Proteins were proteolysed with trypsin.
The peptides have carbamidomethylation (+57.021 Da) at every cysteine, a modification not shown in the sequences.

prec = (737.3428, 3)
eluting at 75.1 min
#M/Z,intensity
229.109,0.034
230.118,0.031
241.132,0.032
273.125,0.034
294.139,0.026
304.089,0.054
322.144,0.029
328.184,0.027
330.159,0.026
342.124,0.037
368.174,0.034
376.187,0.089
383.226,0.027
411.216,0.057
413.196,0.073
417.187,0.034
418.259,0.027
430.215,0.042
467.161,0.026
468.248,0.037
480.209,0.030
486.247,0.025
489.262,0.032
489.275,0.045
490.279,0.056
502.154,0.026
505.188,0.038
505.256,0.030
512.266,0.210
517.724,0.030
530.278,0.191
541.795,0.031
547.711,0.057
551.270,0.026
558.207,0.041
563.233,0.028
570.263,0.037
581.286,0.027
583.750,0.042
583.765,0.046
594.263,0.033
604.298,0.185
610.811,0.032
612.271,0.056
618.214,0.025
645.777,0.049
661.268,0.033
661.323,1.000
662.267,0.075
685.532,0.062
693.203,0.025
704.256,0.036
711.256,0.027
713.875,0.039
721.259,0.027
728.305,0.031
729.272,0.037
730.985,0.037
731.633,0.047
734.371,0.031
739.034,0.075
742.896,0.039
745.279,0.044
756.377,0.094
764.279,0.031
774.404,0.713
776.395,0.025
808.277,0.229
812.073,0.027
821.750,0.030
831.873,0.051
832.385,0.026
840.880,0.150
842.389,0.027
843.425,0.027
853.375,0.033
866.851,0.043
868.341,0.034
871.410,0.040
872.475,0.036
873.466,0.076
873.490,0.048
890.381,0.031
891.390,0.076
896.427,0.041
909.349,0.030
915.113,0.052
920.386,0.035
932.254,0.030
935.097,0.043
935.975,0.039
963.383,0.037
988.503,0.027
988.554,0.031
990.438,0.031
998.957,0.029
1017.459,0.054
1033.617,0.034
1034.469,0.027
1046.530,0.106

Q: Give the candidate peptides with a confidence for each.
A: VEVTTPEDYMGDVIGDINSR [very high, 99%]

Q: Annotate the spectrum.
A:
294.139: y5-17^2+
328.184: b3
376.187: y3
411.216: b4-18
486.247: y9-17^2+
489.275: y4
505.188: int(PEDY)
512.266: b5-18
530.278: b5
604.298: y5
661.323: y6
756.377: b7
774.404: y7
831.873: y15-18^2+
840.880: y15^2+
853.375: b8-18
871.410: b8
873.490: y8
891.390: y16^2+
988.503: y9
1034.469: b9

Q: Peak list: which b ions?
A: b3, b5, b7, b8 and b9.

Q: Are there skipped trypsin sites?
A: None.

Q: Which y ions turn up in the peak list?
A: y3, y4, y5, y6, y7, y8, y9, y15 and y16.

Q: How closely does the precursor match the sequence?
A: The error is -6.5 ppm, given a calculated m/z of 737.3476.